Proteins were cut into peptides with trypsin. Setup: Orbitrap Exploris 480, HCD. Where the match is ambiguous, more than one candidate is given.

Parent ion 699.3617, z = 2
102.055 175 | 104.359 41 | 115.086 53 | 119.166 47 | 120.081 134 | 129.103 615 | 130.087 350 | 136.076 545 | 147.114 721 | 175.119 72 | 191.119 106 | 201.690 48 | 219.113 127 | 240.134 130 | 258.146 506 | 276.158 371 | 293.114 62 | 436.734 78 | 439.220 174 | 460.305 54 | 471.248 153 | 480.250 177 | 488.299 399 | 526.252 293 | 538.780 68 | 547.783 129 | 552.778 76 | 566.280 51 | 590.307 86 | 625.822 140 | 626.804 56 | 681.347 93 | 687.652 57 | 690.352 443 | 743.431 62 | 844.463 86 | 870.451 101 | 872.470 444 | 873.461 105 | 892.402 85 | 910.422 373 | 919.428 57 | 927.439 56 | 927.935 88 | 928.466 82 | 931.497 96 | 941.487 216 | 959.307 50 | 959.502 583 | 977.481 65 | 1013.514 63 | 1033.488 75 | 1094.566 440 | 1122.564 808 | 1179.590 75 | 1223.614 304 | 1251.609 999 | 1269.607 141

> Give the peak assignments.
102.06  imm. E
120.08  imm. F
129.10  y1-H2O
130.09  y1-NH3
136.08  imm. Y
147.11  y1
191.12  a2
219.11  b2
258.15  y2-H2O
276.16  y2
293.11  YE internal
436.73  b8 2+
439.22  y3
460.31  a4
471.25  b9-H2O 2+
480.25  b9 2+
488.30  b4
526.25  y4
552.78  b10-H2O 2+
590.31  y10 2+
625.82  y11 2+
690.35  p-H2O 2+
743.43  b7
872.47  b8
892.40  y8-H2O
910.42  y8
941.49  b9-H2O
959.50  b9
1094.57  a10
1122.56  b10
1179.59  y10
1223.61  a11
1251.61  b11

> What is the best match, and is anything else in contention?
FALRPGTESYEK [0.99]

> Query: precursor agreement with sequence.
Calculated m/z: 699.3566; error: +7.3 ppm.

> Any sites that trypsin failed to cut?
No site was missed.

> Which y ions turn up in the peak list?
y1, y2, y3, y4, y8, y10 and y11.